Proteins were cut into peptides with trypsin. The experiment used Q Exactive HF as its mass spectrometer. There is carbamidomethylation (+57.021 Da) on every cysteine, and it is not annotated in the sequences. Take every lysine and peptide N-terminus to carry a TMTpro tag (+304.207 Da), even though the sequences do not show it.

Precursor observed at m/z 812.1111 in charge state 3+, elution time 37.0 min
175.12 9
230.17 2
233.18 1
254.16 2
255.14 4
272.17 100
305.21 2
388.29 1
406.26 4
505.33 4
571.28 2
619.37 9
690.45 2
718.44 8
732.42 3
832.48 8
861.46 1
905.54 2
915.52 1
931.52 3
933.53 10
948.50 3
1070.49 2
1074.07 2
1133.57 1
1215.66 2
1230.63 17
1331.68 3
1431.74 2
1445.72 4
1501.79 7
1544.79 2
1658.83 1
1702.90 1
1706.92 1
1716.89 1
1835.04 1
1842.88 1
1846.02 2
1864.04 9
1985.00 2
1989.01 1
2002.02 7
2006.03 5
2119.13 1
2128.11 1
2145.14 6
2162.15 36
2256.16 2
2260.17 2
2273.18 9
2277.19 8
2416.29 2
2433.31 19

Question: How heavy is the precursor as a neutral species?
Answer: 2433.311 Da, the result of (m/z minus 1.00728) times 3.

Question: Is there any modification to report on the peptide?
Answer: No, there is none to report.

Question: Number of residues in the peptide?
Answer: 17 residues in total.

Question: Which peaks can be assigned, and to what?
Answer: y1 +R = 175.12; y2 +P = 272.17; y5 +PSD = 571.28; y11 = 1501.79; y13 +NT = 1716.89; b1 +T = 406.26; b2 +V = 505.33; b3 +N = 619.37; b4 +V = 718.44; b5 +N = 832.48; b6 +T = 933.53; b9 +PGQ = 1215.66; b11 +SE = 1431.74; b12 +K = 1864.04; y2-H2O = 254.16; y2-NH3 = 255.14; b6-H2O = 915.52; b12-H2O = 1846.02; b15-H2O = 2145.14; a4 = 690.45; a6 = 905.54; KPSD internal = 732.42; PGQSEK internal = 931.52; intact tag = 305.21

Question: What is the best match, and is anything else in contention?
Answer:
1. TVNVNTPGQSEKPSDPR [99%]

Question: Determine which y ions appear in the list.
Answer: y1, y2, y5, y11 and y13.

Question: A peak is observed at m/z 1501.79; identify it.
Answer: The peak at m/z 1501.79 is assigned to y11, which represents the last 11 residues (PGQSEKPSDPR), charge 1+.